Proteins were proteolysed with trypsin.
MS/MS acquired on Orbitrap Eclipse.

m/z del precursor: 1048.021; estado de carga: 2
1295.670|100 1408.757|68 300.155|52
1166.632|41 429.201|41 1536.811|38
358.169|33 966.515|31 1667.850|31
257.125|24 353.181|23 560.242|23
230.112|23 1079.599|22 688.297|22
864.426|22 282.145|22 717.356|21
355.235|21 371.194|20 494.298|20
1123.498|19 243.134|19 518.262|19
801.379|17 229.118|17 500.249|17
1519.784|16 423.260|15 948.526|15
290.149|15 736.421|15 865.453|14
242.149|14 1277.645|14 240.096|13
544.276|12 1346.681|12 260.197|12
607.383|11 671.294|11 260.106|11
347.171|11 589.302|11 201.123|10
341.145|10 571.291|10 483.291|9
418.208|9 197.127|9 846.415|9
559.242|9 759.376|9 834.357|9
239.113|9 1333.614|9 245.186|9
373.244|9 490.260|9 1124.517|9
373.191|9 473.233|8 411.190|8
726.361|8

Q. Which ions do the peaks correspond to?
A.
245.19: y2 +LL
373.24: y3 +Q
229.12: b2 +EV
300.16: b3 +A
371.19: b4 +A
518.26: b5 +F
589.30: b6 +A
717.36: b7 +Q
864.43: b8 +F
1123.50: b11 +GSD
355.24: y3-H2O
483.29: y4-H2O
282.15: b3-H2O
353.18: b4-H2O
500.25: b5-H2O
571.29: b6-H2O
846.42: b8-H2O
1333.61: b13-H2O
201.12: a2
242.15: int(VAA)
290.15: int(AAF)
347.17: int(FAQ)
418.21: int(AFAQ)

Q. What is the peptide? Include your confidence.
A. EVAAFAQFGSDLDAATQQLL [0.99]

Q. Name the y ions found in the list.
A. y2 and y3.

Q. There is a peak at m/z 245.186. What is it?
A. m/z: 245.186 | Ion: y2 | Description: the last 2 residues (LL), charge 1+

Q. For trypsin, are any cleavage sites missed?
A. No.

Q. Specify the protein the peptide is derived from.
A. ATP synthase F(1) complex subunit alpha, mitochondrial (ATP5F1A, P25705), residues 442 to 461.